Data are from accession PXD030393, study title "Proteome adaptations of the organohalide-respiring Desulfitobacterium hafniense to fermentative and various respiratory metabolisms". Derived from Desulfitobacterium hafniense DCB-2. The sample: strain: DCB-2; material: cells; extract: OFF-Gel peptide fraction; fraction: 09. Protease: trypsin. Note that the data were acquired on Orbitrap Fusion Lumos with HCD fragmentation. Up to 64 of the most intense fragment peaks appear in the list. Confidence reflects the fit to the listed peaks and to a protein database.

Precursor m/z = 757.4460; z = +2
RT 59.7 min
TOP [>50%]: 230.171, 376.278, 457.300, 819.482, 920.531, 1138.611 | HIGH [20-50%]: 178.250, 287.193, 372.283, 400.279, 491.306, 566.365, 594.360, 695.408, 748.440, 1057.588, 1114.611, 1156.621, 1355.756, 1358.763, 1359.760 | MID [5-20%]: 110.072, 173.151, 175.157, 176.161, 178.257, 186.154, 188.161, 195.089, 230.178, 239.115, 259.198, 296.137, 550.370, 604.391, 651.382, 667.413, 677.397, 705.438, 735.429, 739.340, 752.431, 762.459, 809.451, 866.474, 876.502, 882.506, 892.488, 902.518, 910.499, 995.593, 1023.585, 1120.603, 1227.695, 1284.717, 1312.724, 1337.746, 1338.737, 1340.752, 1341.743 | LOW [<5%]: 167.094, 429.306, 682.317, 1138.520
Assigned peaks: 110.072 -> immonium H | 167.094 -> internal GH-CO | 195.089 -> internal GH | 230.171 -> intact tag | 239.115 -> internal HT | 259.198 -> a1 | 287.193 -> b1 | 296.137 -> internal GHT | 372.283 -> a2 | 376.278 -> y1 | 400.279 -> b2 | 429.306 -> a3 | 457.300 -> b3 | 491.306 -> y2 | 566.365 -> a4 | 594.360 -> b4 | 604.391 -> y3 | 667.413 -> a5 | 677.397 -> b5-H2O | 695.408 -> b5 | 705.438 -> y4 | 748.440 -> p-H2O²⁺ | 752.431 -> b6 | 762.459 -> y5 | 809.451 -> b7 | 819.482 -> y6 | 882.506 -> a8 | 892.488 -> b8-H2O | 902.518 -> y7-H2O | 910.499 -> b8 | 920.531 -> y7 | 995.593 -> a9 | 1023.585 -> b9 | 1057.588 -> y8 | 1114.611 -> y9 | 1120.603 -> b10-H2O | 1138.611 -> b10 | 1227.695 -> y10
Putative peptide: [+229.1629]-GLGHTGGTIDK[+229.1629]
Assignment confidence: 99%
Modified residues: a TMT 6/10/11-plex tag on the N-terminus and a TMT 6/10/11-plex tag on K11 | Formula: C60[13C]8H114N16[15N]2O20 | Explained intensity: 73% | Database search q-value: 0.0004 | Source protein: Pyrimidine-nucleoside phosphorylase (Dhaf_3447, B8FPN3) | Position in protein: 113-123